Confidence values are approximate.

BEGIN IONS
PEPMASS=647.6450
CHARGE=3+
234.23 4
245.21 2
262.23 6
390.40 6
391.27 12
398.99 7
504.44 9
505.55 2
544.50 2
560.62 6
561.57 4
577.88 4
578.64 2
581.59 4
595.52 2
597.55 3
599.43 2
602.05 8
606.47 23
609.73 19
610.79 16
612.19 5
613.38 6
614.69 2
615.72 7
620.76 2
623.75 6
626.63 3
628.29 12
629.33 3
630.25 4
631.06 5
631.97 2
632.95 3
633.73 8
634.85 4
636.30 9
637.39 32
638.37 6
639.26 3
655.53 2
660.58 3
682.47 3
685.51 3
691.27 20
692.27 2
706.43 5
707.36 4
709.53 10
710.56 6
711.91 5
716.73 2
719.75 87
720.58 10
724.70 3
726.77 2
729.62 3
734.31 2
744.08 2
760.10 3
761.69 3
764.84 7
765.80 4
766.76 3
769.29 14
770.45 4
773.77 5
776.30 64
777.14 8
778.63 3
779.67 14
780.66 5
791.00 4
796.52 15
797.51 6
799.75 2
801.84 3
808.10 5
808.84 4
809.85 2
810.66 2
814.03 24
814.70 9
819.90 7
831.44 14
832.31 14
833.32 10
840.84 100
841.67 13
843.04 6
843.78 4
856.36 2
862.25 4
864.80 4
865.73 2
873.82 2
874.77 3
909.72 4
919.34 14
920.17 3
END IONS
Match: NFELGYPYM[Oxidation]VEAGVAHK - 0.90
Mods: oxidation on M9
Chemical formula: C89H129N21O26S
Backbone bonds with an ion: 4 of 16
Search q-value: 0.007
Observed mass: 1939.913 Da
Ions assigned: [(262.23, "b2"), (391.27, "b3"), (504.44, "b4"), (505.55, "b4 isotope"), (609.73, "y11++ or y16+++"), (691.27, "y12++"), (719.75, "y13++"), (776.30, "y14++"), (831.44, "y15-H2O++"), (840.84, "y15++")]

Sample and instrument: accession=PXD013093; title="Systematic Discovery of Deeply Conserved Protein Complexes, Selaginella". organism=Selaginella moellendorffii. Conditions of this sample: run type: fraction series; material: green tissue; extract: native protein extract, size exclusion chromatography; fraction: SEC fraction 26. Cleaved with trypsin. What were the spectra measured on? Orbitrap Fusion Lumos. Fragments were measured at unit resolution, so match them within 0.5 m/z.